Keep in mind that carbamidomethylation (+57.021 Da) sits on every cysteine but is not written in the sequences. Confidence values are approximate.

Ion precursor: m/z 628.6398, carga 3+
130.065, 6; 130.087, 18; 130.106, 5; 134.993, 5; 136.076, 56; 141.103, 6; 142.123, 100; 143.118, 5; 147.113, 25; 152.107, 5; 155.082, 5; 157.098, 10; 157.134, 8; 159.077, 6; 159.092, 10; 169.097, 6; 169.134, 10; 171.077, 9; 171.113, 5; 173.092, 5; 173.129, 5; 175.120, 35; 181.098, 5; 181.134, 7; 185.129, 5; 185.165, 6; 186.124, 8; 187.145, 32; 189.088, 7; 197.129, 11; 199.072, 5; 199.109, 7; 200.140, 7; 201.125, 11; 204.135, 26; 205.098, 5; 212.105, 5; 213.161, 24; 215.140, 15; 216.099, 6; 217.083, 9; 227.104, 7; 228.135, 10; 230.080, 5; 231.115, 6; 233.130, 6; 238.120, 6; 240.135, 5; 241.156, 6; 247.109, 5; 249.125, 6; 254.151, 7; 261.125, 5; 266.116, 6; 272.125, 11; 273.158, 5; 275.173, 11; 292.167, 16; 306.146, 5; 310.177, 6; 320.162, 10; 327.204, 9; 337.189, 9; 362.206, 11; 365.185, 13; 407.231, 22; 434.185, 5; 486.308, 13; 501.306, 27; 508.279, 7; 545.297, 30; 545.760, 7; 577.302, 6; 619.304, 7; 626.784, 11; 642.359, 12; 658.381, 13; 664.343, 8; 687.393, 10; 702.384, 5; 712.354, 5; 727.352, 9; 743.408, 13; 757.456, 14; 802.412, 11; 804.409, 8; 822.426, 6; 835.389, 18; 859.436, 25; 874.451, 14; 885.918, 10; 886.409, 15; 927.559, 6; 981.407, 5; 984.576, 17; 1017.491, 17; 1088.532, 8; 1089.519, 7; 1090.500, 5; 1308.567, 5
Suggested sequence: ITSESEFREVESQSAGK
Estimated confidence: very high
Close rivals: none
Formula: C78H126N22O32 | Intensity explained: 18% | Observed mass: 1882.898 Da | Residues the ladder does not order: S3-E4, S5-E11, S12-Q13
Explained peaks:
y1-NH3: 130.087
y1: 147.113
y4-NH3^2+: 173.092
y2-H2O: 186.124
a2: 187.145
b2-H2O: 197.129
y2: 204.135
b2: 215.140
y3: 275.173
y4: 362.206
y6: 577.302
y13^2+: 727.352
y15^2+: 835.389
y16^2+: 885.918

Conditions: Organisms in this study: Candidatus Kuenenia stuttgartensis and Candidatus Brocadia sapporoensis. Sample details: material: enrichment culture biomass. Proteolysis was carried out with trypsin. Run on Q Exactive, fragmented with HCD.